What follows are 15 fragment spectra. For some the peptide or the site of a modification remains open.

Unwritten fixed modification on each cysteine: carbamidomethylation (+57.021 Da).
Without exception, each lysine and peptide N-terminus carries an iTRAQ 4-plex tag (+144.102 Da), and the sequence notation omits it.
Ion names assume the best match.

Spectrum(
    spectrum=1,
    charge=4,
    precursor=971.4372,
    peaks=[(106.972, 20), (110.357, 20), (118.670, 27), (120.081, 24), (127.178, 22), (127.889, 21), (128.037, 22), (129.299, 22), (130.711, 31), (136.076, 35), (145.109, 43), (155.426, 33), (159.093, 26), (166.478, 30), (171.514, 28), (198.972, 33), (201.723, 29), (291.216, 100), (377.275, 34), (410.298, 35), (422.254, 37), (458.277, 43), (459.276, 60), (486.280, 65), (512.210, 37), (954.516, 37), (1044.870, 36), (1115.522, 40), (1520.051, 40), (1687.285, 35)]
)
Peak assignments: none
Interpretation: no reliable match
Observed mass: 3881.720 Da

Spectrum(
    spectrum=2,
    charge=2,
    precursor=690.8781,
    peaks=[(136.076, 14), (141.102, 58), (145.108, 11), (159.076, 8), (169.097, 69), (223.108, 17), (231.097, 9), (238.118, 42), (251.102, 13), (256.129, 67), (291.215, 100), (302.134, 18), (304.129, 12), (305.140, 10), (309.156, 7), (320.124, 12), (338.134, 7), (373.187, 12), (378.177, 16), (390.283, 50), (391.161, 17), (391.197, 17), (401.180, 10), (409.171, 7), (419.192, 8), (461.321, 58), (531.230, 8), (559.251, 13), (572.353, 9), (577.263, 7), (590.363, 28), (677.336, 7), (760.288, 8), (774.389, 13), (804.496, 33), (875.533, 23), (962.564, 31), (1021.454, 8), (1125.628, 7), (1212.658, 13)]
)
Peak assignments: none
Interpretation: not identified
Observed mass: 1379.742 Da

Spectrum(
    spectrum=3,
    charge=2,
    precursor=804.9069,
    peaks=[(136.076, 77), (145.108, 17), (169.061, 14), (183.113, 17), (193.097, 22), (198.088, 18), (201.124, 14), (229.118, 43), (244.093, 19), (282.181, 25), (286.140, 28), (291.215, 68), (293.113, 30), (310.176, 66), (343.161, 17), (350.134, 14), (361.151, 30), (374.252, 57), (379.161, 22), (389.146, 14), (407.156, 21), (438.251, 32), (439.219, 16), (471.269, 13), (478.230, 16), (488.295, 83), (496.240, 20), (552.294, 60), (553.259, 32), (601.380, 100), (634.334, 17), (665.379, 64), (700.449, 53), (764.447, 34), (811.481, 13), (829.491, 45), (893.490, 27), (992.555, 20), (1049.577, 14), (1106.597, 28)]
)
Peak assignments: none
Interpretation: no reliable match
Observed mass: 1607.799 Da

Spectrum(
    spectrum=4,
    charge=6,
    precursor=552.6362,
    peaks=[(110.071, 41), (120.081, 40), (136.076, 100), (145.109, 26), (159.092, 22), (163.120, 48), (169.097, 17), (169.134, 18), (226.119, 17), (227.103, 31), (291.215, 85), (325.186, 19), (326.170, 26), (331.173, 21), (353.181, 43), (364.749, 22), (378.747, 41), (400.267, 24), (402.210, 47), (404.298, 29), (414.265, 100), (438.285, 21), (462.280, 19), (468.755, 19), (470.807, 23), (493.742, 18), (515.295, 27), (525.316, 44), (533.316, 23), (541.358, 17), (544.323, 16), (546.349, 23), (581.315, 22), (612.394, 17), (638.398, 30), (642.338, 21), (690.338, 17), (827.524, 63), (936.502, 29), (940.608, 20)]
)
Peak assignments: none
Interpretation: unidentified
Observed mass: 3309.774 Da

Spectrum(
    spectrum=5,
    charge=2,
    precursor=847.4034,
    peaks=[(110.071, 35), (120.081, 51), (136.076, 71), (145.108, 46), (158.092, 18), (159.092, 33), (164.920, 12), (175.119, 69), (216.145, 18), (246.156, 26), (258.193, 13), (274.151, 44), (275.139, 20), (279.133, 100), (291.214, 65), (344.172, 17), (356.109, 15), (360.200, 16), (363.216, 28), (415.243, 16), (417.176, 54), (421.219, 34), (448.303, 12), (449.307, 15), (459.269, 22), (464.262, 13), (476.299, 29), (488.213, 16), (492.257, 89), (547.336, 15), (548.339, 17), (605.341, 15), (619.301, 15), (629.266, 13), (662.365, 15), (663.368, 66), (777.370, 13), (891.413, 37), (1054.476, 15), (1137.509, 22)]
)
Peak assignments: none
Interpretation: unknown
Observed mass: 1692.792 Da

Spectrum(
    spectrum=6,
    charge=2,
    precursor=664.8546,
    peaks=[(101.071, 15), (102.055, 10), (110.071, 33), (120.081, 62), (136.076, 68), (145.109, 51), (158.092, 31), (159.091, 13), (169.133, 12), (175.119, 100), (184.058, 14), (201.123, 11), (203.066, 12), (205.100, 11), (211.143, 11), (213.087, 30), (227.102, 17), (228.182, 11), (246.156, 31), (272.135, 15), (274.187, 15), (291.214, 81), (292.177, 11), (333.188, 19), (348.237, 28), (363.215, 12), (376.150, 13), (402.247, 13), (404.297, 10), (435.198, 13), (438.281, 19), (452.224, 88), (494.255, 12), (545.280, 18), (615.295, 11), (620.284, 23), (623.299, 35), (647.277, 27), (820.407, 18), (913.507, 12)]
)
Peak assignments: none
Interpretation: none found
Observed mass: 1327.695 Da

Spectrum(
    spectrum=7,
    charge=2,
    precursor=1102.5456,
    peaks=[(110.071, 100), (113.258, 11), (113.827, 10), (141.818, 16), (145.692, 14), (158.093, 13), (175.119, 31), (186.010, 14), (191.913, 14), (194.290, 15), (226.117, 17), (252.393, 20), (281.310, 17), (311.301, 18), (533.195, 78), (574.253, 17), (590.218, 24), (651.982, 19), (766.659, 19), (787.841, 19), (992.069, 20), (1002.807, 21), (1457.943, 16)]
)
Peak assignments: none
Interpretation: unidentified
Observed mass: 2203.077 Da

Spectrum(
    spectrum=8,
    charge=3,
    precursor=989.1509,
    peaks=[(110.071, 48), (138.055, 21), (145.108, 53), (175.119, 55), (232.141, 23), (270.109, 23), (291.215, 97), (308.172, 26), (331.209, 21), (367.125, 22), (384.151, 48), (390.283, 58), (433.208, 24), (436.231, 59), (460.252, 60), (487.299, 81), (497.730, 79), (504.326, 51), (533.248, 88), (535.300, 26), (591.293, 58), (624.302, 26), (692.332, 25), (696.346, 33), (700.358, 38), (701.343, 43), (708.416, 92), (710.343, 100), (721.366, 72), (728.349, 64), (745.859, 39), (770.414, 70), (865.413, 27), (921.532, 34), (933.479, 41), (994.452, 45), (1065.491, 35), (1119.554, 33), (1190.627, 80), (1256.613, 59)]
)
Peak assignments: none
Interpretation: unidentified
Observed mass: 2964.431 Da

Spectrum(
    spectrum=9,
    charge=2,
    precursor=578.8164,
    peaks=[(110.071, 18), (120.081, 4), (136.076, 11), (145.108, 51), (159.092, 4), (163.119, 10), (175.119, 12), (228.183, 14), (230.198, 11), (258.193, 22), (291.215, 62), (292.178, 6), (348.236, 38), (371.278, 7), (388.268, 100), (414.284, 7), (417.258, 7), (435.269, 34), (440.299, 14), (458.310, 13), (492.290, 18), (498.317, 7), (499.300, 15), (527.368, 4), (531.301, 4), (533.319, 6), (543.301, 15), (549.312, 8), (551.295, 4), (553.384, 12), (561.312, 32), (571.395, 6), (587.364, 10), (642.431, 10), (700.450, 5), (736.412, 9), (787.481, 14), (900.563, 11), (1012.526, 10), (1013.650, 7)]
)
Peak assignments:
| m/z | ion |
|---|---|
| 120.081 | immonium F |
| 145.108 | whole tag |
| 291.215 | y1 |
| 292.178 | b1 |
| 492.290 | y3 |
| 736.412 | y5 |
Interpretation: FEPFSNK, 25%; alternatively LCSFVDK, 15%; alternatively anything else, 60%
Observed mass: 1155.618 Da

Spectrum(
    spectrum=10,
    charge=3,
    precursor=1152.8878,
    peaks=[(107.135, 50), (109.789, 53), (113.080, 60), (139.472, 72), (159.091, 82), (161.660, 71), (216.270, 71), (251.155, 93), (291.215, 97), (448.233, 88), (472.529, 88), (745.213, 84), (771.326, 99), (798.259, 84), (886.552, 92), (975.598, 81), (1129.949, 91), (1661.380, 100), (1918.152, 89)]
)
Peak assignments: none
Interpretation: unassigned
Observed mass: 3455.642 Da

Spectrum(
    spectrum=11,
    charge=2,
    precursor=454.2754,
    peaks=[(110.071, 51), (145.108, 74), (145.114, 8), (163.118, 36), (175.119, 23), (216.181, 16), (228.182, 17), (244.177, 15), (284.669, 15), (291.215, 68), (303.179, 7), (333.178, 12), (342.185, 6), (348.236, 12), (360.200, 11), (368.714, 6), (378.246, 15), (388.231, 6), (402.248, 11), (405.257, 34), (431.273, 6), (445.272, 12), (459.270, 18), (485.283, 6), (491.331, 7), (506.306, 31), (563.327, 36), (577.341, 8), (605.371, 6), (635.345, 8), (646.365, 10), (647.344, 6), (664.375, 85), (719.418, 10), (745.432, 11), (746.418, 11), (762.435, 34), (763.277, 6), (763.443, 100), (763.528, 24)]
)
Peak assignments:
| m/z | ion |
|---|---|
| 145.108 | whole tag |
| 291.215 | y1 |
| 303.179 | b2 |
| 348.236 | y2 |
| 388.231 | y3-17 |
| 402.248 | b3 |
| 405.257 | y3 |
| 445.272 | precursor-18^2+ |
| 485.283 | b4-18 |
| 506.306 | y4 |
| 605.371 | y5 |
Interpretation: SAVTGGK, 80%; alternatively anything else, 20%
Observed mass: 906.536 Da

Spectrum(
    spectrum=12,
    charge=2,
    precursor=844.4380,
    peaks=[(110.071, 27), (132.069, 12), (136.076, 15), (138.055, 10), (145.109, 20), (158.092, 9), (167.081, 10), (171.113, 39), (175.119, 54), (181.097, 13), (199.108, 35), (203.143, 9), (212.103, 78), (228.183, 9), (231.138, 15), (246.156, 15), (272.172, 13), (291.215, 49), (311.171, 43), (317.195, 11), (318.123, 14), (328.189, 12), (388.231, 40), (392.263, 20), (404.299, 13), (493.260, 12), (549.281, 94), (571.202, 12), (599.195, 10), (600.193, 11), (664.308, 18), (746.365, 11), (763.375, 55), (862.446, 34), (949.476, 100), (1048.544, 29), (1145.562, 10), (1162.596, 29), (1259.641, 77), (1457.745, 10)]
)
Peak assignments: none
Interpretation: unknown
Observed mass: 1686.861 Da

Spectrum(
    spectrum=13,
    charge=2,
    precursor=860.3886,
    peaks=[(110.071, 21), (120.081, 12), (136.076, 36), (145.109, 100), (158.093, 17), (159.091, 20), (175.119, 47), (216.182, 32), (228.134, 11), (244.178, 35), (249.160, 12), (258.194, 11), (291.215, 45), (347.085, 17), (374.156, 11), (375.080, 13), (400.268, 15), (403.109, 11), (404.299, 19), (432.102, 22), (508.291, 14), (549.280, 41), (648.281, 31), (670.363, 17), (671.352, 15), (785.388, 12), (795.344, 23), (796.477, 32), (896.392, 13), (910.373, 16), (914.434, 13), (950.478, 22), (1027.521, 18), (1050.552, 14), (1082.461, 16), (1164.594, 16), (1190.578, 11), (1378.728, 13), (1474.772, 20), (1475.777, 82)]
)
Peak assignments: none
Interpretation: unidentified
Observed mass: 1718.763 Da

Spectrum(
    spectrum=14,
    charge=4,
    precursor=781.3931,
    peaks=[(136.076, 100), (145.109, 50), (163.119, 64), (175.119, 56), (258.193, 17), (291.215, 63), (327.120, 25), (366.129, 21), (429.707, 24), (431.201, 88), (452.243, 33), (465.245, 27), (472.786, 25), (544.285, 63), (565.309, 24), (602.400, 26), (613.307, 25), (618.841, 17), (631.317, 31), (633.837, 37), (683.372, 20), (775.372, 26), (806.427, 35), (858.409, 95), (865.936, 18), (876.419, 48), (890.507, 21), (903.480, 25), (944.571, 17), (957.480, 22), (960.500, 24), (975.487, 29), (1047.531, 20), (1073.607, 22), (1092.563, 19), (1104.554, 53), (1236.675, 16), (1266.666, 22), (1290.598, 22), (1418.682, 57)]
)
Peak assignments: none
Interpretation: none found
Observed mass: 3121.543 Da

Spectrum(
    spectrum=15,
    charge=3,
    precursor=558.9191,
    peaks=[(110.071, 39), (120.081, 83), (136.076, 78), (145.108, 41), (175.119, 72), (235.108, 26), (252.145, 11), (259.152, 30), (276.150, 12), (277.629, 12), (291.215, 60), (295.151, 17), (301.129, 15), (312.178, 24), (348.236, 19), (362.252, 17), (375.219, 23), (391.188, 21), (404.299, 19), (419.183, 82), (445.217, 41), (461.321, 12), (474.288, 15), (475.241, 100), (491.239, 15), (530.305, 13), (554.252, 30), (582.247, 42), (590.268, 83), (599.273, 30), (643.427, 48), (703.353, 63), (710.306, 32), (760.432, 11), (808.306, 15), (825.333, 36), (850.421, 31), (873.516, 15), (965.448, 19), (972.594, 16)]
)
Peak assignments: none
Interpretation: unidentified
Observed mass: 1673.735 Da

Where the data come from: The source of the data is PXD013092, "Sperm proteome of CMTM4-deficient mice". In terms of species, the sample is from Mus musculus. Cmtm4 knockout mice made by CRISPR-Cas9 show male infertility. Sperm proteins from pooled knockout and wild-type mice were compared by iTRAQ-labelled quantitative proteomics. Proteins were proteolysed with trypsin. MS/MS acquired on Q Exactive.